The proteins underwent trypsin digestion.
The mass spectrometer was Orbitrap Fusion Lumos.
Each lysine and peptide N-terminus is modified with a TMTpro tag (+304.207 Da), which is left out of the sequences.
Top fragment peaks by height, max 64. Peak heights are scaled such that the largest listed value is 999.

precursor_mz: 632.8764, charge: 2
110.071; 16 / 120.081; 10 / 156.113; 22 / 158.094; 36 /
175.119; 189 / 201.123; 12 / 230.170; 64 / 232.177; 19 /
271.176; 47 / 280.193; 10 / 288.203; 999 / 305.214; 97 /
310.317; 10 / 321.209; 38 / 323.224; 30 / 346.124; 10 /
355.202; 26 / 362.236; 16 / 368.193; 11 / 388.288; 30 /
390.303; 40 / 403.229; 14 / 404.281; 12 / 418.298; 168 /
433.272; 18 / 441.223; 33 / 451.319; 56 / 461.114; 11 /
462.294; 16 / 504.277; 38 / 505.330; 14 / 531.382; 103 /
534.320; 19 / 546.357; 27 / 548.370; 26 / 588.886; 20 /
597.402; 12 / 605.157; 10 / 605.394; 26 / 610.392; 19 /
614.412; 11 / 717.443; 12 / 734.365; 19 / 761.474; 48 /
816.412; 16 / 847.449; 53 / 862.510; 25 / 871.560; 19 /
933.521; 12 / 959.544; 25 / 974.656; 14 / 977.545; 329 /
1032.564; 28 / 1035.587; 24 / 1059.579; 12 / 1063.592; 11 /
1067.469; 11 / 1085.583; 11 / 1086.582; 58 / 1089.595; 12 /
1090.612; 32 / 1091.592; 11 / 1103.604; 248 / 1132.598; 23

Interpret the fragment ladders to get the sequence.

Precursor m/z 632.8764 at 2+ works out to 1263.738 Da neutral mass.

y series, C-terminal end first, starting from the mass of water plus a proton (19.018):
y1 175.119: +156.101 = R
y2 288.203: +113.084 = L/I
y3 403.229: +115.026 = D
y4 504.277: +101.048 = T
y6 734.365: +230.088 = a gap that fits E + T (order open)
y7 847.449: +113.084 = L/I
Taking the last y ion from MH+ leaves 417.30 = L/I with the terminal +304.21

b ions, from the N-terminus, starting at a proton (1.007):
b1 418.298: +417.291 = L/I with the terminal +304.21
b2 531.382: +113.084 = L/I
b4 761.474: +230.092 = a gap that fits E + T, or M + V (order open)
b6 977.545: +216.071 = a gap that fits D + T, or E + S (order open)
From the last b ion up to MH+ less water: 269.19 = a gap that fits L/I + R (order open)

Result: LL[gap 230.092]TDLR, incomplete where a mass is shown. Any L could be I.

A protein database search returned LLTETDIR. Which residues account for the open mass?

230.092 = TE (calculated 230.090)
Calculated mass 1263.736 Da; observed 1263.738 Da.

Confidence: secure
Annotated peaks: {"158.094": "y1-NH3", "175.119": "y1", "271.176": "y2-NH3", "288.203": "y2", "305.214": "tag ion", "346.124": "internal-ETD", "390.303": "a1", "403.229": "y3", "418.298": "b1", "504.277": "y4", "531.382": "b2", "614.412": "b3-H2O", "734.365": "y6", "761.474": "b4", "847.449": "y7", "959.544": "b6-H2O", "977.545": "b6"}